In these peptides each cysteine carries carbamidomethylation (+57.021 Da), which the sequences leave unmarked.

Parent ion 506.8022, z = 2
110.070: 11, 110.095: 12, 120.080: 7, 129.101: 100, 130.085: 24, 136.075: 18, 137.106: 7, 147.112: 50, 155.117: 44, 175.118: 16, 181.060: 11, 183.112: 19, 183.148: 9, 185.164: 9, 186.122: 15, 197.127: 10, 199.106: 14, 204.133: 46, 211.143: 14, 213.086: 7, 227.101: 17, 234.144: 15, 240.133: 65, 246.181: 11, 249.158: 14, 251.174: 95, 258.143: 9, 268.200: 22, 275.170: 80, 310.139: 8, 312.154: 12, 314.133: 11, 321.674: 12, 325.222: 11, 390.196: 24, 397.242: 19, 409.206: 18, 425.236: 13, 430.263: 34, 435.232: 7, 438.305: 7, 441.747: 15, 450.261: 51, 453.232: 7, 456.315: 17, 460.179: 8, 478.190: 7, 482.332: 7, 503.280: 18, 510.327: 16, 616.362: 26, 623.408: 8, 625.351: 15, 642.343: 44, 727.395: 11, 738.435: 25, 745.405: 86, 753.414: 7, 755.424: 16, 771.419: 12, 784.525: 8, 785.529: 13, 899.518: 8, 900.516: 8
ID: (+26)-KIELIDQK (45%) or (+26)-KIELIQDK (30%)
Two adjacent residues could be the other way round.
Precursor neutral mass: 1011.590 Da
Assigned peaks, taking the likeliest candidate:
129.101: y1-H2O
130.085: y1-NH3
147.112: y1
155.117: b1
251.174: b2-NH3
258.143: y2-NH3
268.200: b2
275.170: y2
390.196: y3
397.242: b3
425.236: b7-NH3 2+
482.332: a4
503.280: y4
510.327: b4
616.362: y5
623.408: b5
727.395: y6-H2O
738.435: b6
745.405: y6

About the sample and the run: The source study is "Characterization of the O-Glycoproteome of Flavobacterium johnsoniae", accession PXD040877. The sample originates from Flavobacterium johnsoniae UW101. The sample: strain: UW101; material: soluble fraction; extract: SDS-PAGE gel bands, trypsin digest. Peptides were produced with trypsin as the protease. Instrument of acquisition: Orbitrap Fusion Lumos.